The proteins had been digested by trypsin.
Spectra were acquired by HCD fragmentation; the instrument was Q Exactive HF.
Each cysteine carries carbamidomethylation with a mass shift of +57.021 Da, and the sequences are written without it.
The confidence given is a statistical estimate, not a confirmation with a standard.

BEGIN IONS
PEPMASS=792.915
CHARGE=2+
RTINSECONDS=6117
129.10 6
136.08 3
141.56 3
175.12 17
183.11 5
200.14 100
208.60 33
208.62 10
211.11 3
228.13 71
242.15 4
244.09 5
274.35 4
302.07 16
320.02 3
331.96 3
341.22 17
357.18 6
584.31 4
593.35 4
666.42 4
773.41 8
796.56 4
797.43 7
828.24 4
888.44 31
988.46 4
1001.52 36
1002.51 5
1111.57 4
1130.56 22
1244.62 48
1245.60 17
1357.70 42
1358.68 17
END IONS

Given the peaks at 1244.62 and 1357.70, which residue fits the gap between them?
The difference is 113.08, which corresponds to leucine or isoleucine (L/I), residue mass 113.08.

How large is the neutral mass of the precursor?
That works out to 1583.815 Da: (m/z − 1.00728) × 2.

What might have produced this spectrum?
NILNELDDEQLLR
Confidence: 0.99

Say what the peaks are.
- 175.12: y1+
- 773.41: y6+
- 888.44: y7+
- 1001.52: y8+
- 1130.56: y9+
- 1244.62: y10+
- 1357.70: y11+
- 228.13: b2+
- 341.22: b3+
- 584.31: b5+
- 211.11: b2-NH3+
- 200.14: a2+
- 242.15: internal QL
- 244.09: internal NE
- 357.18: internal LNE